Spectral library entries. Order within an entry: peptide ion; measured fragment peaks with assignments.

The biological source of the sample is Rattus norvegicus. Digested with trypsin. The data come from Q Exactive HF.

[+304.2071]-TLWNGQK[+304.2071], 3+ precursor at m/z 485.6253
137.0345 16
144.0767 19 internal NG-CO
154.0610 15
159.0916 948 imm W
169.0607 29
169.0761 18
170.0599 78
172.0716 58 internal NG
186.0872 34 internal GQ
187.0865 173
194.6474 45
226.1635 25 y1++
230.1701 56
233.1802 30
265.0930 18
266.0775 15
281.1880 45
283.1035 15
284.1028 71
301.1293 21 internal WN
305.2143 129 intact tag
310.1901 17 y3-NH3++
339.2187 20
341.1241 73
358.1509 44 internal WNG
362.2357 53
378.2669 42 a1
388.2518 83
388.2873 70
405.2581 28
406.2619 584 b1
447.3248 18
450.3168 35
451.3196 707 y1
452.1561 28
461.3035 15
475.3196 50
491.3510 137 a2
501.3353 146 b2-H2O
518.3420 54
519.3458 999 b2
543.3417 16
562.3515 203 y2-NH3
576.3672 34
579.3782 80 y2
588.3668 31
602.3462 29
619.3734 44 y3-NH3
636.3995 211 y3
646.3837 26
661.4362 18
677.4301 117 a3
690.4105 73
698.3793 44
705.4251 232 b3
715.4069 25
716.3894 131
722.4520 46
733.4159 68 y4-NH3
750.4423 60 y4
819.4675 64 b4
858.4763 20 b5-H2O
876.4888 78 b5
885.4421 40
Est. probability: 99%

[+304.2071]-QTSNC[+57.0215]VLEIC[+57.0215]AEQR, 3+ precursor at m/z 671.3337
110.0712 126
158.0923 32 y1-NH3
175.1188 156 y1
184.0715 68 internal SN-H2O
202.0821 33 internal SN
215.1389 75 internal LE-CO
230.1702 63
232.1113 54
243.1339 90 internal LE
286.1510 56 y2-NH3
303.1774 200 y2
305.2144 79 intact tag
323.2248 103
361.1166 43 internal C[+57.0215]AE
393.7066 45
432.2195 78 y3
433.2727 243 b1
440.2832 43
451.3198 174
503.2571 159 y4
516.3100 64 b2-H2O
534.3206 220 b2
548.3181 56
585.3317 62
603.3418 79 b3-H2O
621.3517 235 b3
646.2610 60 y5-NH3
663.2881 545 y5
717.3850 134 b4-H2O
735.3955 387 b4
752.4211 92
760.4274 35
776.3718 578 y6
803.4156 31
804.4168 875
821.4313 42
858.4636 54
867.4307 133 a5
887.4008 103 y7-H2O
895.4258 865 b5
903.4850 106
905.4139 691 y7
917.4669 36
949.4727 49
966.4997 63 a6
977.4664 42 b6-NH3
982.4769 35
994.4943 227 b6
1001.4730 32 y8-NH3
1018.4983 999 y8
1107.5792 52 b7
1117.5673 163 y9
1205.6768 75
1236.6211 57 b8
1277.5975 47 y10
1277.8417 42
1534.9414 74
1760.0527 38
1850.0194 32
1855.0287 39
1932.1392 89
2031.2061 53
2119.1851 39
2159.2649 36
Est. probability: 99%

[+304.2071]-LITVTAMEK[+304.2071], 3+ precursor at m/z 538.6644
110.0712 29
120.0807 41
136.0756 25
145.0971 68 internal TA-CO
155.0814 17 internal TA-H2O
169.1334 28
173.0919 53 internal TA
173.1283 64 internal TV-CO
175.0899 70 internal AM-CO
175.1188 21
183.1126 104 internal TV-H2O
188.0739 19
197.1284 28
201.1233 33 internal TV
203.0847 23 internal AM
226.1636 13 y1++
230.1700 76
232.1768 16
233.0953 47 internal ME-CO
233.1802 35
254.1484 16
261.0902 39 internal ME
284.1604 173 internal TVT-H2O
302.1711 17 internal TVT
305.2143 118 intact tag
323.2247 20
330.1654 16
388.2878 44
390.3034 62 a1
418.2983 375 b1
434.2568 23
451.3197 636 y1
503.3873 32 a2
531.3823 651 b2
547.3408 36
562.3518 175 y2-H2O
564.3303 27
580.3622 686 y2
588.4031 55
588.4404 19
604.4349 33 a3
614.4194 485 b3-H2O
631.4284 16
632.4299 999 b3
660.4256 24
677.4150 54
685.4923 25
687.4724 14
693.3942 19 y3-H2O
703.5038 44 a4
711.4027 423 y3
713.4877 163 b4-H2O
729.4460 37
731.4985 288 b4
747.4575 46
782.4396 174 y4
788.5177 35
796.5250 40
814.5353 613 b5-H2O
832.5453 228 b5
857.5773 45
883.4872 83 y5
885.5719 118 b6-H2O
903.5823 91 b6
Est. probability: 99%

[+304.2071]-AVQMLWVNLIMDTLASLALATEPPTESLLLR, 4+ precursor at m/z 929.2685
120.0803 13
159.0916 262 imm W
175.1188 23 y1
184.0731 14
185.1284 15 internal LA
200.1394 14 internal VQ-CO
214.1186 20 internal VN
228.1342 17 internal VQ
258.1591 12 internal WV-CO
272.1597 12 internal LAS
286.1538 12 internal WV
327.2016 14 internal VNL
341.2186 15 internal NLI
348.2565 71 a1
376.2514 17 b1
383.1713 11
400.1985 47 internal WVN
451.3201 24
475.3199 34 b2
583.3073 11
601.4028 31 y5
603.3782 173 b3
654.3443 12
672.3553 18
714.3510 18
730.4437 11 y6
734.4191 340 b4
785.3879 25
803.3967 20
811.4626 11
819.5082 23 a5
831.4910 18 y7
846.4977 15
847.5024 688 b5
851.4873 11
872.4484 11
898.4666 12
956.1449 10
1005.5866 21 a6
1007.5891 11 y9-H2O
1008.5746 30 y9-NH3
1025.5989 999 y9
1033.5822 409 b6
1132.6501 165 b7
1136.6306 11 y10-H2O
1154.6417 93 y10
1246.6920 78 b8
1255.6902 183 y11
1308.7188 30 y12-H2O
1326.7281 121 y12
1359.7773 371 b9
1421.7977 17 y13-H2O
1439.8119 79 y13
1472.8604 75 b10
1492.8425 15 y14-H2O
1510.8494 65 y14
1623.9366 15 y15
1710.9670 25 y16
1805.8500 13
1819.9727 15 b13
1876.8853 15
1915.0500 22 b14-H2O
2625.2644 18
2785.4282 66
Est. probability: 99%

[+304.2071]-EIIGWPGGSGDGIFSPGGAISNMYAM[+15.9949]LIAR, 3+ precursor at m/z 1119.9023
120.0806 68 imm F
155.0813 35 internal PG
159.0915 74 imm W
175.1187 64 y1
212.1027 80 internal PGG
246.1558 87 y2
255.1449 41
283.1398 137 internal PGGA
299.1347 46 internal PGGS
359.2401 36 y3
368.2288 33
370.1716 35
396.2237 49 internal PGGAI
434.2566 145 b1
453.1724 41
471.1828 119 internal PGGSGD
472.3237 40 y4
510.1938 57
519.3459 38 a2
528.2045 161
547.3407 196 b2
595.2832 49
613.2933 158
623.2786 37
626.3979 49 y6-CH4SO
641.2887 102
660.4249 297 b3
690.3962 65 y6
717.4463 541 b4
788.3580 55
789.4606 78 y7-CH4SO
853.4590 94 y7
857.3774 35
859.5358 55
875.3879 71
875.5300 470 a5
902.5231 38
903.5247 999 b5
920.5001 47 y8-CH4SO
984.4999 58 y8
1034.5452 77 y9-CH4SO
1057.6001 59 b7
1098.5428 75 y9
1114.6219 48 b8
1121.5768 269 y10-CH4SO
1185.5743 238 y10
1201.6536 44 b9
1234.6613 115 y11-CH4SO
1298.6589 101 y11
1305.6968 41 y12-CH4SO
1362.7190 53 y13-CH4SO
1369.6960 38 y12
1373.7017 49 b11
1419.7405 71 y14-CH4SO
1426.7184 33 y13
1430.7229 136 b12
1483.7391 53 y14
1516.7936 554 y15-CH4SO
1543.8066 68 b13
1580.7913 444 y15
1603.8253 166 y16-CH4SO
1667.8231 119 y16
1750.8938 121 y17-CH4SO
1814.8906 61 y17
Est. probability: 99%